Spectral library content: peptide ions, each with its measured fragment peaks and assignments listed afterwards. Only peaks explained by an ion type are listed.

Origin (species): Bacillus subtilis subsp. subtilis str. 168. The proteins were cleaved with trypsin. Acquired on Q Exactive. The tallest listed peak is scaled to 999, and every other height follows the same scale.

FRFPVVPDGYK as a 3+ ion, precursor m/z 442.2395
120.081(266) (immonium F)
129.102(419) (y1-H2O)
130.086(102) (y1-NH3)
136.076(236) (immonium Y)
147.113(227) (y1)
213.089(150) (int. PD)
270.109(257) (int. PDG)
287.151(97) (b2-NH3)
290.142(171) (y5^2+)
304.177(176) (b2)
367.198(227) (y3)
451.246(442) (b3)
579.279(934) (y5)
619.372(279) (a5)
647.365(999) (b5)
Conf.: 99%